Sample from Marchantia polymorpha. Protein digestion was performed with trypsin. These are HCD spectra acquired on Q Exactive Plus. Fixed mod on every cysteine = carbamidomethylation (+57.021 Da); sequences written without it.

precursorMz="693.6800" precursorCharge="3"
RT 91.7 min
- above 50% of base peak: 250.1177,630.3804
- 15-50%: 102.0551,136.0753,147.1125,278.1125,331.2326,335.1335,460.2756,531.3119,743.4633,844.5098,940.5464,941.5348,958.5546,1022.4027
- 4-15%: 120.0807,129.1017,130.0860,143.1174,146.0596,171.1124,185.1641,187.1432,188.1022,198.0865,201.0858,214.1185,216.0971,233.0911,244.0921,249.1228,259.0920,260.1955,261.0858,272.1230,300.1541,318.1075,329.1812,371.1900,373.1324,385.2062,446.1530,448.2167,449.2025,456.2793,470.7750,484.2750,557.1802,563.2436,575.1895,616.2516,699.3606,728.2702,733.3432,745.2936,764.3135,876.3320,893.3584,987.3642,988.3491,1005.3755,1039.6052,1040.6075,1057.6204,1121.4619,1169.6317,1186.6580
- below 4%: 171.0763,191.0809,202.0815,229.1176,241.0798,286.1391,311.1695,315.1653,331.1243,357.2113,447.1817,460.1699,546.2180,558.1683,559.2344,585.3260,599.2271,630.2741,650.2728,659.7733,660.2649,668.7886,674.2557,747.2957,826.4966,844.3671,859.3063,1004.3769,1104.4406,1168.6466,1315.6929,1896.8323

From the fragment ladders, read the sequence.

The precursor has m/z 693.6800 and charge 3+, which gives a neutral mass of 2078.018 Da.

The y ions, taken from the C-terminus, build up from water plus a proton (19.018):
y1 147.1125: +128.0947 = K
y2 260.1955: +113.0830 = L/I
y3 331.2326: +71.0371 = A
y4 460.2756: +129.0430 = E
y5 531.3119: +71.0363 = A
y6 630.3804: +99.0685 = V
y7 743.4633: +113.0829 = L/I
y8 844.5098: +101.0465 = T
y9 958.5546: +114.0448 = N
y10 1057.6204: +99.0658 = V
y11 1186.6580: +129.0376 = E
y12 1315.6929: +129.0349 = E
Step from the final y ion to the whole peptide (MH+): 763.33 = a gap, left open

b ladder from the N-terminus, baseline proton = 1.007:
b2 278.1125: +277.1052 = perhaps N + Y (order unknown)
b3 335.1335: +57.0210 = G
b4 448.2167: +113.0832 = L/I
b5 563.2436: +115.0269 = D
b6 650.2728: +87.0292 = S
b7 764.3135: +114.0407 = N
b8 893.3584: +129.0449 = E
b9 1022.4027: +129.0443 = E
b10 1121.4619: +99.0592 = V

That gives [277.1052 Da]GLDSNEEVNTLVAEALK; these steps do not settle the rest. L = Leu or Ile.

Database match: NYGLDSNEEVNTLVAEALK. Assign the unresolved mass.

- NY: calculated 277.106, observed 277.1052
Peptide mass: 2078.017 Da (calculated).

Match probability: 99%
Ion assignments: a2 at 250.1177 | y6 at 630.3804 | b2 at 278.1125 | y5 at 531.3119 | y9 at 958.5546 | y7 at 743.4633 | imm(E) at 102.0551 | b3 at 335.1335 | y8 at 844.5098 | imm(Y) at 136.0753 | y9-H2O at 940.5464 | y9-NH3 at 941.5348 | y4 at 460.2756 | y3 at 331.2326 | y1 at 147.1125 | b9 at 1022.4027 | y10 at 1057.6204 | b8 at 893.3584 | y2 at 260.1955 | internal AEA at 272.1230 | internal NT at 216.0971 | b9-NH3 at 1005.3755 | internal GL at 171.1124 | y1-NH3 at 130.0860 | b5 at 563.2436 | y9-H2O^2+ at 470.7750 | internal VN at 214.1185 | internal VAEA at 371.1900 | y10-H2O at 1039.6052 | b8-NH3 at 876.3320 | y11-NH3 at 1169.6317 | b10 at 1121.4619 | b4 at 448.2167 | y1-H2O at 129.1017 | internal AE at 201.0858 | b2-NH3 at 261.0858 | y11 at 1186.6580 | internal NE at 244.0921 | internal VAE at 300.1541 | internal DSNE at 446.1530 | internal NT-H2O at 198.0865 | internal NT-CO at 188.1022 | internal NTL at 329.1812 | b7 at 764.3135 | internal GL-CO at 143.1174 | internal AEAL at 385.2062 | internal EE at 259.0920 | internal YGLD at 449.2025 | internal NEE at 373.1324 | b3-NH3 at 318.1075 | internal NTL-H2O at 311.1695 | y11-H2O at 1168.6466 | internal SN at 202.0815 | internal VNT at 315.1653 | b10-NH3 at 1104.4406 | b6 at 650.2728 | y12 at 1315.6929 | internal GLD at 286.1391 | b5-NH3 at 546.2180 | y8-H2O at 826.4966 | y11-NH3^2+ at 585.3260 | internal SNE at 331.1243 | internal EE-H2O at 241.0798 | b7-NH3 at 747.2957 | internal LD at 229.1176